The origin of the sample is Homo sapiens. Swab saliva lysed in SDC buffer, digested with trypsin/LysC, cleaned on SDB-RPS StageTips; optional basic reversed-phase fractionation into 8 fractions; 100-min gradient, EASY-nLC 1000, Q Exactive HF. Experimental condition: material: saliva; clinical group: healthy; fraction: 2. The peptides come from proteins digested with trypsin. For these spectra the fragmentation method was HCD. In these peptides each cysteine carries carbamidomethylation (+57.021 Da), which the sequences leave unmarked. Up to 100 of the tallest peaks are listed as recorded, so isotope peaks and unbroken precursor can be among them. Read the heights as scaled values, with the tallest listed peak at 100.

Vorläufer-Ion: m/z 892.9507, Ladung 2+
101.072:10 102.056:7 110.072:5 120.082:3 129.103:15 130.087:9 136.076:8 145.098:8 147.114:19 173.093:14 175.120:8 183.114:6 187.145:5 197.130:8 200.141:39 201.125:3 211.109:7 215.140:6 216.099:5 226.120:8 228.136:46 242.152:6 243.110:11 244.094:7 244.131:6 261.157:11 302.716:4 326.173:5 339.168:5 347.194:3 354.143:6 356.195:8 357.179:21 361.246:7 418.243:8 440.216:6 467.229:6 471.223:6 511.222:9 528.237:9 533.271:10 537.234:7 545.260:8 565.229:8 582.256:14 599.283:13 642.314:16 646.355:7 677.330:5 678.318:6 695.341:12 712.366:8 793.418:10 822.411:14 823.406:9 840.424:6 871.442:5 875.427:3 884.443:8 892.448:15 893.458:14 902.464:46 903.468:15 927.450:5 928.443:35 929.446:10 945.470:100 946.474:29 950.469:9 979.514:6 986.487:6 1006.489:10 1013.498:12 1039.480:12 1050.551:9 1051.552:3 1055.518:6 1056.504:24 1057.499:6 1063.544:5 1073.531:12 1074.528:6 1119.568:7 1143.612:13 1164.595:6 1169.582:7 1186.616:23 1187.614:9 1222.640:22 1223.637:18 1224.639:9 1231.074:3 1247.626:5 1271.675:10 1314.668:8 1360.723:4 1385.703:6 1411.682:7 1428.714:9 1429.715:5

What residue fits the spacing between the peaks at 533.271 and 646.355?
Difference 113.084, in line with leucine or isoleucine (L/I) (residue mass 113.084).

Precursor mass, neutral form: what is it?
Multiplying (m/z − 1.00728) by 2 gives a neutral mass of 1783.887 Da.

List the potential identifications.
NLENGALQPSDLDRN(+0.98)K, 95%; NLENGALQPSDLDR(+0.98)NK, 5%
Too few site-determining ions to place the modification firmly.

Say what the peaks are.
Q immonium (101.072); E immonium (102.056); y1-H2O (129.103); y1-NH3 (130.087); y1 (147.114); a2 (200.141); b2-NH3 (211.109); internal EN-CO (216.099); internal QP (226.120); b2 (228.136); internal LQ (242.152); internal NGA (243.110); internal EN (244.094); y2-H2O (244.131); b3-H2O (339.168); internal NGAL (356.195); b3 (357.179); y3 (418.243); b4 (471.223); b5-NH3 (511.222); internal PSDLD (528.237); y4 (533.271); b6-NH3 (582.256); b6 (599.283); y5 (646.355); b7-NH3 (695.341); b7 (712.366); b8-H2O (822.411); b8 (840.424); precursor-NH3²⁺ (884.443); y8-H2O (927.450); y8-NH3 (928.443); y8-NH3 13C (929.446); y8 (945.470); y8 13C (946.474); y9-H2O (1055.518); y9-NH3 (1056.504); y9-NH3 13C (1057.499); y9 (1073.531); y9 13C (1074.528); y10-NH3 (1169.582); y10 (1186.616); y10 13C (1187.614); y12 (1314.668); y13-NH3 (1411.682); y13 (1428.714); y13 13C (1429.715)

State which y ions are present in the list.
y1, y3, y4, y5, y8, y9, y10, y12 and y13.

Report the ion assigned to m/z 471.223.
The signal at m/z 471.223 is annotated b4: the first 4 residues (NLEN), charge 1+.

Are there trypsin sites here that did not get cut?
Number missed: 1, directly after R14.

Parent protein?
Serine/threonine-protein kinase 24 (STK24, Q9Y6E0), residues 348 to 363.